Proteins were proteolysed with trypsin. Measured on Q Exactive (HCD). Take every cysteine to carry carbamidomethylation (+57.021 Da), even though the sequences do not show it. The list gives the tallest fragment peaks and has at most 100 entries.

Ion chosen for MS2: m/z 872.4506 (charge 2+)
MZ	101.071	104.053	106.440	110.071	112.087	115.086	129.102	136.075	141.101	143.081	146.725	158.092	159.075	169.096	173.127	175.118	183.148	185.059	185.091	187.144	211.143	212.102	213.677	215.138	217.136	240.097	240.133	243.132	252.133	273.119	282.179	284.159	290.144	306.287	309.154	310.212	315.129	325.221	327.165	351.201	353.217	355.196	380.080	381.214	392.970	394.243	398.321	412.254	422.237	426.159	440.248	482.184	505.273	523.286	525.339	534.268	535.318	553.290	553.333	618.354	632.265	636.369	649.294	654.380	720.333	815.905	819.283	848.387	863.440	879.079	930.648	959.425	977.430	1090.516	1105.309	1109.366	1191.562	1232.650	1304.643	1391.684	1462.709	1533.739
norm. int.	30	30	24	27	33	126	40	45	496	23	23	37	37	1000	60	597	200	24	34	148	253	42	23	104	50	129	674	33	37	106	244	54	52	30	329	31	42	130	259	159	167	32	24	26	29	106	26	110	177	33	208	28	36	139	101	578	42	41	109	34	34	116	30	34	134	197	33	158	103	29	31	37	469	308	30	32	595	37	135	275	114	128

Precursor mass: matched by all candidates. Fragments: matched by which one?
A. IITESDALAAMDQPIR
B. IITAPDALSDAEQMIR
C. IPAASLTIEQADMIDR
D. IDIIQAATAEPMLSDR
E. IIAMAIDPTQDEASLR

The answer is IPAASLTIEQADMIDR, option C.

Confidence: 99%
Matched peaks: 169.10 int(PA), 240.13 int(PAA), 175.12 y1, 1191.56 y10, 534.27 y4, 141.10 int(PA-CO), 977.43 y8, 1090.52 y9, 1391.68 y12, 327.17 int(PAAS), 211.14 b2, 282.18 b3, 440.25 b5, 183.15 a2, 815.91 y15++, 422.24 b5-H2O, 353.22 b4, 848.39 y7, 187.14 int(LT-CO), 1304.64 y11, 720.33 y6, 325.22 a4, 1533.74 y14, 115.09 int(AA-CO), 636.37 b7-H2O, 1462.71 y13, 412.25 a5, 553.33 b6, 273.12 y2-NH3, 215.14 int(LT), 863.44 p-H2O++, 525.34 a6, 290.14 y2, 535.32 b6-H2O, 315.13 int(QAD), 959.43 y8-H2O, 158.09 y1-NH3, 159.08 int(AS), 632.27 y5-NH3, 654.38 b7, 112.09 R-NH3 immonium, 243.13 int(IE), 101.07 Q immonium, 104.05 M immonium, 649.29 y5, 143.08 int(AA)